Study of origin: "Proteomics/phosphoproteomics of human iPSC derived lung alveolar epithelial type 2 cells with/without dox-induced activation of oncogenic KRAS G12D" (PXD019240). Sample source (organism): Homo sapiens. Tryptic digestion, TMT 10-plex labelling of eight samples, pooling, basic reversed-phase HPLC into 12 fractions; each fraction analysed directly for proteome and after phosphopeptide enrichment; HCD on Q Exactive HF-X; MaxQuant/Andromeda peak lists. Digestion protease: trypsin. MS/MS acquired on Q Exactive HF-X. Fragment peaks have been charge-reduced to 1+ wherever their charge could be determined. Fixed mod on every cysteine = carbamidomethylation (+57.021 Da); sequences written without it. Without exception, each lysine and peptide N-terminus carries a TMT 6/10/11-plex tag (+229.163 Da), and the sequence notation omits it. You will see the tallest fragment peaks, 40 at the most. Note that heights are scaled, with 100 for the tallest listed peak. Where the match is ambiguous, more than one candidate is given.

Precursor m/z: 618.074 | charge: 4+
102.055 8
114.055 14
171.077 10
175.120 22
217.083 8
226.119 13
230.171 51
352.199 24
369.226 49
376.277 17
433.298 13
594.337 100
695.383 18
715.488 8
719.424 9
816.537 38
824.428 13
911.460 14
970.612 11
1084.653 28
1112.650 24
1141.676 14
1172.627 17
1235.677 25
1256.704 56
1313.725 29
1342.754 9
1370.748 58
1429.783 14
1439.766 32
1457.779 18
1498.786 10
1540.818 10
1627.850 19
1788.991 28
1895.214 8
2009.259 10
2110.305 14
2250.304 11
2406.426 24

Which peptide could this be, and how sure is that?
QKTPGNGDGGSTSETPQPPR (99%)

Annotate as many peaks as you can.
| m/z | ion |
|---|---|
| 175.12 | y1 |
| 369.23 | y3 |
| 594.34 | y5 |
| 695.38 | y6 |
| 824.43 | y7 |
| 911.46 | y8 |
| 715.49 | b2 |
| 816.54 | b3 |
| 970.61 | b5 |
| 1084.65 | b6 |
| 1141.68 | b7 |
| 1256.70 | b8 |
| 1313.73 | b9 |
| 1370.75 | b10 |
| 1457.78 | b11 |
| 352.20 | y3-NH3 |
| 1439.77 | b11-H2O |
| 1540.82 | b12-H2O |
| 1627.85 | b13-H2O |
| 1342.75 | a10 |
| 1429.78 | a11 |
| 217.08 | int. SE |
| 226.12 | int. PQ |
| 102.06 | E immonium |
| 230.17 | whole tag |